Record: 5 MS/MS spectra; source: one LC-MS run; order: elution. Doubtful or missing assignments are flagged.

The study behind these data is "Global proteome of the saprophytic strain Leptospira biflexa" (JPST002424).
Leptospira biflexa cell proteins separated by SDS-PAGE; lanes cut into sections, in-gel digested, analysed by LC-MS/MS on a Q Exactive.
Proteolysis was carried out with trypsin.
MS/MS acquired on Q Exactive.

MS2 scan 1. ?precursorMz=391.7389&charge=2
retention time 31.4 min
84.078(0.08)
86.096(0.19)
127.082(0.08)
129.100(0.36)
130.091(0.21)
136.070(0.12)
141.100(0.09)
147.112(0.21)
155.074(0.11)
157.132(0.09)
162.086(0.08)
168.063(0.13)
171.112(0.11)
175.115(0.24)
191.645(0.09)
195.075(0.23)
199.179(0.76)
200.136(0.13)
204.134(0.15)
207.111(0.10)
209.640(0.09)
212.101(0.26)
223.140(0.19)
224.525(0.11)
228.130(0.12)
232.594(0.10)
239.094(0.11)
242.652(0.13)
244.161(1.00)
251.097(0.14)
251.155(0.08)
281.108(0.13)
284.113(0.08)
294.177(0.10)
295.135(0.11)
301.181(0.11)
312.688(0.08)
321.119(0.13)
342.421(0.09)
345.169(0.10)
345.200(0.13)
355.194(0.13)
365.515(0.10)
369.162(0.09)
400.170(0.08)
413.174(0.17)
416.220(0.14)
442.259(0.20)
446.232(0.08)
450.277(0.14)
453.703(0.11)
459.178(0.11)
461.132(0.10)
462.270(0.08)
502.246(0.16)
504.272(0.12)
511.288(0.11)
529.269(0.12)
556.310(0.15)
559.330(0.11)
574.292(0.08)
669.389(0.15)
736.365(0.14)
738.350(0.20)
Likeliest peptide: no reliable match

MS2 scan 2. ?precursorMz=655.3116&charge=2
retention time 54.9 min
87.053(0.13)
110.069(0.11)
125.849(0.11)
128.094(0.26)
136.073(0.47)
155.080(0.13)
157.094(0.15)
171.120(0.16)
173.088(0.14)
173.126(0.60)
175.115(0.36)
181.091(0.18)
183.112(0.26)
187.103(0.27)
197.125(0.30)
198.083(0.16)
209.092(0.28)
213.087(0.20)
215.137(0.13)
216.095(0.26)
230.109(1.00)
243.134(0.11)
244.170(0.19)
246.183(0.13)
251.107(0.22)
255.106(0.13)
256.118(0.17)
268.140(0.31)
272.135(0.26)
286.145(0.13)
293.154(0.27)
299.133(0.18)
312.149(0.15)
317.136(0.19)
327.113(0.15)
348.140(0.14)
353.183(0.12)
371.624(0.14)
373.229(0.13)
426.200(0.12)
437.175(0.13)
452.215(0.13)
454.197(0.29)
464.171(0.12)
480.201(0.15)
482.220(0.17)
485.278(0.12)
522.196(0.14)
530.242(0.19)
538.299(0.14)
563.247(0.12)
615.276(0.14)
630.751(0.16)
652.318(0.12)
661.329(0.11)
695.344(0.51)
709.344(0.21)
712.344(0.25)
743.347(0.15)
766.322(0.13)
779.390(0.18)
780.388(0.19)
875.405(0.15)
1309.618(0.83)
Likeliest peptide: (pyro)-QRADLGAYYNR (high, 90%)
Precursor mass error: -9.5 ppm
Matched intensity: 15%
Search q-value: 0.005
Order not shown by the fragments: Q1-R2, A3-D4, G6-A7, Y8-R11
Explained peaks: 136.07: imm Y; 268.14: b2; 272.14: y2-NH3; 437.18: b4-NH3; 454.20: b4; 695.34: b7; 743.35: y6

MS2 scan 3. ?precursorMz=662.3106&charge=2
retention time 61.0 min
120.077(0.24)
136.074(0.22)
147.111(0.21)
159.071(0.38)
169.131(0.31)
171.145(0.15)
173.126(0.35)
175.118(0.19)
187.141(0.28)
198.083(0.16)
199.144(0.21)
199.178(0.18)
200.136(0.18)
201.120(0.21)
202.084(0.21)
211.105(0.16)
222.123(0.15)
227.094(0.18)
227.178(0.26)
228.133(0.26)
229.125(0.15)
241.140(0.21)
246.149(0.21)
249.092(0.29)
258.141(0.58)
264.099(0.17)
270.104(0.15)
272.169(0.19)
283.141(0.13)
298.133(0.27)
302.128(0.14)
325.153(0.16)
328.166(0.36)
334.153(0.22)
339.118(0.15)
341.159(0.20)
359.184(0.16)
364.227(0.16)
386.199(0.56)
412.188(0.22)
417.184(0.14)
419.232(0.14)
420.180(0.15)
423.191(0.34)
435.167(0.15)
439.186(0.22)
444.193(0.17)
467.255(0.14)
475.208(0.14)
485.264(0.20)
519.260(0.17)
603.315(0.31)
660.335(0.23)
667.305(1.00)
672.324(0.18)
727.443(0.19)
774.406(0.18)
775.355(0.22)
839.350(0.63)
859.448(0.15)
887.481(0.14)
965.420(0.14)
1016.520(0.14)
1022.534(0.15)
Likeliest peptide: SAVQVGDPFM(ox)EK (low, 60%)
Explained peaks: 120.08: imm F; 147.11: y1; 258.14: b3; 270.10: GDP internal; 386.20: b4; 420.18: y7 2+; 423.19: y3; 467.26: b5-H2O; 485.26: b5; 667.31: y5; 775.36: y7-CH4SO; 839.35: y7

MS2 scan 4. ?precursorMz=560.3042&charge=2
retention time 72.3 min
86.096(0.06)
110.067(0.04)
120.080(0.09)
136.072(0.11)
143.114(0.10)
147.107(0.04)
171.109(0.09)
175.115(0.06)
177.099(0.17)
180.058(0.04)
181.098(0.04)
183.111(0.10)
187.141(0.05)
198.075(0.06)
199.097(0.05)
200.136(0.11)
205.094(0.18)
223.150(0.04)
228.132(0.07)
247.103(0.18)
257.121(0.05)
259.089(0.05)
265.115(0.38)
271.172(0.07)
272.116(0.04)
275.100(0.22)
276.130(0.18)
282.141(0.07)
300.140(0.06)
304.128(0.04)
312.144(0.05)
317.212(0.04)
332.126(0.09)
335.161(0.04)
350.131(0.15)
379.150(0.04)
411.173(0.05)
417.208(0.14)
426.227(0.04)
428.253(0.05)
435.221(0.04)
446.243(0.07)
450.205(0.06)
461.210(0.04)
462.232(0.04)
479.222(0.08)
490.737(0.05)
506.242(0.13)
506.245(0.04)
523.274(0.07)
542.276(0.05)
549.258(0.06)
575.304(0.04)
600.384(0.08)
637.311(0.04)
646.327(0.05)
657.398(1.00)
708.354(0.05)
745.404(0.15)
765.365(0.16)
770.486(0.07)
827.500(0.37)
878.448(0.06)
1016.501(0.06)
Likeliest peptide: GFAVVAEEIGK (low, 60%)
Explained peaks: 86.10: imm L/I; 120.08: imm F; 177.10: a2; 205.09: b2; 276.13: b3; 317.21: y3; 428.25: y4-H2O; 523.27: y10-NH3 2+; 575.30: y5; 646.33: y6; 745.40: y7

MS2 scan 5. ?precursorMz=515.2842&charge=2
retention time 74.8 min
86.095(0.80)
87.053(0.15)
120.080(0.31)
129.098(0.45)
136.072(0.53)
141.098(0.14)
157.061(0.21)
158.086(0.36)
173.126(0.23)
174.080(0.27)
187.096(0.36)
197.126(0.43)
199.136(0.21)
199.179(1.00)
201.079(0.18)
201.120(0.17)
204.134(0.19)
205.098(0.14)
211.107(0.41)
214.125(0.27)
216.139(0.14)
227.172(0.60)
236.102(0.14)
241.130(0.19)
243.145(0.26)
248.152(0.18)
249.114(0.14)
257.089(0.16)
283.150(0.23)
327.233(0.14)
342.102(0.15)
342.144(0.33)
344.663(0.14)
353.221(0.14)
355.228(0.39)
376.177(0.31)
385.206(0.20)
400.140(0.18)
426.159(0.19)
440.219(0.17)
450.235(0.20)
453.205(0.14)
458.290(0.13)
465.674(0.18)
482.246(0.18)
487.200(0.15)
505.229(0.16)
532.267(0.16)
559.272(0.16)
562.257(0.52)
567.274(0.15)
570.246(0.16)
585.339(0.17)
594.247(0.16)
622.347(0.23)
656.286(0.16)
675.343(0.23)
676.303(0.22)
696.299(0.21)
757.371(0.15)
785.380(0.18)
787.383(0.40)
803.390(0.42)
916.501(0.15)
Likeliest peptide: no peptide assigned